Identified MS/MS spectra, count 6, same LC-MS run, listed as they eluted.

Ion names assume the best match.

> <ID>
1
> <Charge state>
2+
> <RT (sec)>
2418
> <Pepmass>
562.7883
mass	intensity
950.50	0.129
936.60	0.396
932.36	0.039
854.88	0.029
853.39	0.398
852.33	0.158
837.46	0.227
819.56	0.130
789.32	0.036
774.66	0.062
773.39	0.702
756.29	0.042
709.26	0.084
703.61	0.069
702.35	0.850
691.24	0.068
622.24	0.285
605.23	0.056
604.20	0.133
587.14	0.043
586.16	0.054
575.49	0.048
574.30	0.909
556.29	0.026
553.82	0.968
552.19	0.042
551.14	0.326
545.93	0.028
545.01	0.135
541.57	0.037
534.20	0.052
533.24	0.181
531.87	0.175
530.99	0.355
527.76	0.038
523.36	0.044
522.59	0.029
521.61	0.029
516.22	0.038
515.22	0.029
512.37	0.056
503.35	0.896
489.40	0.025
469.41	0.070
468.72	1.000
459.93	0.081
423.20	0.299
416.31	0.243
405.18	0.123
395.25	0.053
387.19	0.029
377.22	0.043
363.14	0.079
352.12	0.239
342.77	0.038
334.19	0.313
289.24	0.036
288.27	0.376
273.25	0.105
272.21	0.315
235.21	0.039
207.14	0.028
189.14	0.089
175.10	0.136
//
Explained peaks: {"y1 +R": 175.10, "y2 +L": 288.27, "y3 +Q": 416.31, "y4 +S": 503.35, "y5 +A": 574.30, "y6 +Q": 702.35, "y7 +A": 773.39, "y7^2": 387.19, "y8 +Y": 936.60, "y8^2": 468.72, "y9^2 +S": 512.37, "b2 +TS": 189.14, "b3 +Y": 352.12, "b4 +A": 423.20, "b5 +Q": 551.14, "b6 +A": 622.24, "b7 +S": 709.26, "b8 +Q": 837.46, "b9 +L": 950.50, "y5-H2O": 556.29, "y7-NH3": 756.29, "y8-H2O^2": 459.93, "b3-H2O": 334.19, "b4-H2O": 405.18, "b5-H2O": 533.24, "b6-H2O": 604.20, "b7-H2O": 691.24, "b9-H2O": 932.36, "a4": 395.25, "p-H2O^2": 553.82, "b5+i": 552.19, "y5+i": 575.49}
Peptide: TSYAQASQLR (high, 99%)
Formula: C47H77N15O17
Bonds covered: 9 of 9
Species: Paratrimastix pyriformis

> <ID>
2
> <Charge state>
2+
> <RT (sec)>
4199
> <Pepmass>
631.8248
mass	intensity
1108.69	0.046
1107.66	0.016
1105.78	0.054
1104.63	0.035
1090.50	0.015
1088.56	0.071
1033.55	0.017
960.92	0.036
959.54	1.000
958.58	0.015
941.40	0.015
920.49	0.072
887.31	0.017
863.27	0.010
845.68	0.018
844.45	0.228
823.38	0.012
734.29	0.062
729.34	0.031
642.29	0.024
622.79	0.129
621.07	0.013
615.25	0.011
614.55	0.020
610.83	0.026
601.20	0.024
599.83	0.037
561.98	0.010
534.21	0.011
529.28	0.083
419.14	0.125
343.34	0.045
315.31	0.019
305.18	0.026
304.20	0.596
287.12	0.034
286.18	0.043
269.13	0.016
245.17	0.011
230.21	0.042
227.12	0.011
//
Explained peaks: {"y2 +ER": 304.20, "y3 +D": 419.14, "y6 +LSD": 734.29, "y8 +GE": 920.49, "b1 +[TMT6plex]-I": 343.34, "b3 +GE": 529.28, "b4 +L": 642.29, "b5 +S": 729.34, "b6 +D": 844.45, "b7 +D": 959.54, "b8 +E": 1088.56, "y2-H2O": 286.18, "p-H2O^2": 622.79}
Peptide: [TMT6plex]-IGELSDDER (high, 99%)
Formula: C49[13C]4H88N13[15N]O21
Bonds covered: 7 of 8
Species: Paratrimastix pyriformis

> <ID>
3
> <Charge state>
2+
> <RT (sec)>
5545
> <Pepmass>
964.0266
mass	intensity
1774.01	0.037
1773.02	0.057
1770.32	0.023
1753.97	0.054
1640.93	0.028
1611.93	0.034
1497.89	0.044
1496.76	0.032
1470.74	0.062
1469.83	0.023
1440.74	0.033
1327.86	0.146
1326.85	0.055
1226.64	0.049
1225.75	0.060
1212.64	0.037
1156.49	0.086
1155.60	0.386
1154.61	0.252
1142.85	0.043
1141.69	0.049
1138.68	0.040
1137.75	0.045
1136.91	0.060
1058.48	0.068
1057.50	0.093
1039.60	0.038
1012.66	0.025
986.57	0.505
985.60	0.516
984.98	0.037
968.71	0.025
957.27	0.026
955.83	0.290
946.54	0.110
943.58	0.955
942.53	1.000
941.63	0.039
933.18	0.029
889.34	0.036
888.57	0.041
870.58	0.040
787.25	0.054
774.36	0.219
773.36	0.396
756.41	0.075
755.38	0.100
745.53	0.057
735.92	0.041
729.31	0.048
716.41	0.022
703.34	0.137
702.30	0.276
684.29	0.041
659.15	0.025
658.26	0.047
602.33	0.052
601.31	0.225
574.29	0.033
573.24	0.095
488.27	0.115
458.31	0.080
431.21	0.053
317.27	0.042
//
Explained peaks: {"y4": 458.31, "y9": 942.53, "y10 +N[Deamidated]": 1057.50, "y11 +P": 1154.61, "y12 +A": 1225.75, "y15 +GLT": 1496.76, "b1 +[TMT6plex]-S": 317.27, "b2 +N": 431.21, "b3 +G": 488.27, "b4 +L": 601.31, "b5 +T": 702.30, "b6 +A": 773.36, "b7 +P": 870.58, "b8 +N[Deamidated]": 985.60, "b10 +GV": 1141.69, "b11 +A": 1212.64, "b13 +QE": 1469.83, "y10-H2O": 1039.60, "b5-H2O": 684.29, "b6-H2O": 755.38, "a4": 573.24, "a6": 745.53, "a15": 1611.93, "p-NH3^2": 955.83, "b4+i": 602.33, "b5+i": 703.34, "b6+i": 774.36, "y10+i": 1058.48, "b10+i": 1142.85, "y12+i": 1226.64}
Peptide: [TMT6plex]-SNGLTAPN[Deamidated]GVAQEAVIR (high, 99%)
Formula: C79[13C]4H140N23[15N]O28
Bonds covered: 11 of 16
Species: Paratrimastix pyriformis

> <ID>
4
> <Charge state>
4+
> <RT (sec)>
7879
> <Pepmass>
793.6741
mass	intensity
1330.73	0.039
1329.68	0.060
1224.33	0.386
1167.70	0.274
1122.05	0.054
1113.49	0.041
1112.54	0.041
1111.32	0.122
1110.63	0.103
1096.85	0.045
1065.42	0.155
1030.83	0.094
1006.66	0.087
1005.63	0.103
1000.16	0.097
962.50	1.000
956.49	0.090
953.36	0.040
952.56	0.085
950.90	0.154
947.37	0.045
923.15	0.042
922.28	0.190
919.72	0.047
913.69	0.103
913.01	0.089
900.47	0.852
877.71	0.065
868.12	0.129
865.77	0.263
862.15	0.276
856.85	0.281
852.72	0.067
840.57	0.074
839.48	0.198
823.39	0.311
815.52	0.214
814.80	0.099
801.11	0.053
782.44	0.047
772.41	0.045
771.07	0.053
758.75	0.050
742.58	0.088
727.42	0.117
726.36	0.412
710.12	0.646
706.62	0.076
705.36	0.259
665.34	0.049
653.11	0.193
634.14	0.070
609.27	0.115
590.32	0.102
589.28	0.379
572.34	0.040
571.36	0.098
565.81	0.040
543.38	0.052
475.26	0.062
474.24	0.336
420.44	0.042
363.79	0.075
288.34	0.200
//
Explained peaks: {"y2 +LR": 288.34, "y4 +GE": 474.24, "y5 +N[Deamidated]": 589.28, "y6 +H": 726.36, "y6^2": 363.79, "y7 +I": 839.48, "y7^2": 420.44, "y8 +I": 952.56, "y11 +GC[Carbamidomethyl]C[Carbamidomethyl]": 1329.68, "y11^2": 665.34, "y13^2 +TI": 772.41, "y15^2 +PI": 877.71, "y17^3 +K[TMT6plex]N": 742.58, "y19^3 +IE": 823.39, "b4": 705.36, "b6 +IE": 947.37, "b7^2 +K[TMT6plex]": 653.11, "b8^2 +N": 710.12, "b11^2 +PIT": 865.77, "b12^2 +I": 922.28, "b13^2 +G": 950.90, "b14^2 +C[Carbamidomethyl]": 1030.83, "b15^2 +C[Carbamidomethyl]": 1110.63, "b19^3": 900.47, "b21^3 +GE": 962.50, "b22^3 +L": 1000.16, "y5-H2O": 571.36, "b12-H2O^2": 913.01, "y4+i": 475.26, "y6+i": 727.42, "y7+i": 840.57, "y11+i": 1330.73}
Peptide: [TMT6plex]-FNVDIEK[TMT6plex]NPITIGC[Carbamidomethyl]C[Carbamidomethyl]IIHN[Deamidated]GELR (fairly high, 90%)
Formula: C133[13C]8H229N35[15N]2O41S2
Bonds covered: 16 of 22
Species: Paratrimastix pyriformis

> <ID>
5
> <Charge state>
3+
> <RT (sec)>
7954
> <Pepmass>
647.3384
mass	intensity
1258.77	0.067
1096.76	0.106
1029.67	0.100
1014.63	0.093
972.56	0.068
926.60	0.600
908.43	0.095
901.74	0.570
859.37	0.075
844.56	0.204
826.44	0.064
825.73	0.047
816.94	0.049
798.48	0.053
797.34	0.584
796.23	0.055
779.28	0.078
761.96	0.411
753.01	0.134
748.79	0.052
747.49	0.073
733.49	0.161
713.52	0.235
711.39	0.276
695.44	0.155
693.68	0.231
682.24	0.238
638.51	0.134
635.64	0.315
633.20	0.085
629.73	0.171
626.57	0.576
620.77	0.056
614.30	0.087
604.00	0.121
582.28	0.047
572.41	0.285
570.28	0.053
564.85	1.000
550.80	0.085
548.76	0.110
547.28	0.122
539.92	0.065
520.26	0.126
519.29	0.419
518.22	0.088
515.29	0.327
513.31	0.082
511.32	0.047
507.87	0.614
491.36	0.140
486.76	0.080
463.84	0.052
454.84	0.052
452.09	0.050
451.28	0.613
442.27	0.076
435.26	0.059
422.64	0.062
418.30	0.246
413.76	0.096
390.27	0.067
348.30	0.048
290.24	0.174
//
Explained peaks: {"y2 +DR": 290.24, "y3 +Q": 418.30, "y4 +T": 519.29, "y5 +Y": 682.24, "y6 +D": 797.34, "y7 +E": 926.60, "y7^2": 463.84, "y9^2 +GL": 548.76, "y10^2 +M": 614.30, "b3 +[TMT6plex]-IVA": 513.31, "b4 +I": 626.57, "b5 +S": 713.52, "b6 +M": 844.56, "b7 +G": 901.74, "b7^2": 451.28, "b8 +L": 1014.63, "b8^2": 507.87, "b9^2 +E": 572.41, "b10 +D": 1258.77, "b10^2": 629.73, "b11^2 +Y": 711.39, "b12^2 +T": 761.96, "y7-H2O": 908.43, "y7-H2O^2": 454.84, "y8-H2O^2": 511.32, "y9-H2O^2": 539.92, "b5-H2O": 695.44, "b12-H2O^2": 753.01, "y6+i": 798.48}
Peptide: [TMT6plex]-IVAISMGLEDYTQDR (high, 99%)
Formula: C81[13C]4H139N20[15N]O28S
Bonds covered: 11 of 14
Species: Paratrimastix pyriformis

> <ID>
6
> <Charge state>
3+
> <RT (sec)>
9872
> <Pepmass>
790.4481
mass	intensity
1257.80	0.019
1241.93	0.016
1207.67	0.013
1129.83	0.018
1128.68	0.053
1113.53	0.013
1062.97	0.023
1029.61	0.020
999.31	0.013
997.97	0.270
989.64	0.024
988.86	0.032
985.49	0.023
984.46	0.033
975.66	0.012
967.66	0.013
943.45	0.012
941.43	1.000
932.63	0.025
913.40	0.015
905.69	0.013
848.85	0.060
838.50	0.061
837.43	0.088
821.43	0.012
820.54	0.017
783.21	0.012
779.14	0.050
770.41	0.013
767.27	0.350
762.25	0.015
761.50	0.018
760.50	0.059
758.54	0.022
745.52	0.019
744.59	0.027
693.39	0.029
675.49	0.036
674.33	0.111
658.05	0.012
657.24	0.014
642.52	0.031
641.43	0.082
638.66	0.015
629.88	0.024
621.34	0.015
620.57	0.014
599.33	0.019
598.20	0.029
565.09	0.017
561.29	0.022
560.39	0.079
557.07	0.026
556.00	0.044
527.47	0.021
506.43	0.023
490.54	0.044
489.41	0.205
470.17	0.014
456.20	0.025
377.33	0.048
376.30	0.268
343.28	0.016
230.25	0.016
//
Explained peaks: {"y1 +K[TMT6plex]": 376.30, "y2 +L": 489.41, "y3 +A": 560.39, "y4 +N": 674.33, "y5 +Y": 837.43, "y6 +F": 984.46, "b2 +[TMT6plex]-IL": 456.20, "b3 +A": 527.47, "b4 +N": 641.43, "b8": 1029.61, "b9 +V": 1128.68, "b11^2 +EQ": 693.39, "b12^2 +F": 767.27, "b15^2 +YNA": 941.43, "b16^2 +L": 997.97, "b8-H2O^2": 506.43, "b9-H2O^2": 556.00, "a5": 760.50, "y1+i": 377.33, "y2+i": 490.54, "y3+i": 561.29, "b4+i": 642.52, "y4+i": 675.49, "y5+i": 838.50, "y6+i": 985.49, "b9+i": 1129.83}
Peptide: [TMT6plex]-ILANFPGSVEQFYNALK[TMT6plex] (high, 99%)
Formula: C106[13C]8H175N23[15N]2O29
Bonds covered: 11 of 16

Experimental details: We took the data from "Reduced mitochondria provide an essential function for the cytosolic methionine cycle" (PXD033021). The material is from Paratrimastix pyriformis. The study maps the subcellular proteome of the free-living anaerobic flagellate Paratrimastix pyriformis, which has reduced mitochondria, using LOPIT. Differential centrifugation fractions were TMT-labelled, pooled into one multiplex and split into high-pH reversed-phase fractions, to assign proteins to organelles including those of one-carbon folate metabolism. Sample details: material: cells; tmt channels: differential centrifugation subcellular fractions (LOPIT). Digestion enzyme: trypsin. Instrument = Orbitrap Fusion; fragmentation = CID. The fragment scans are low resolution (about ±0.5 m/z).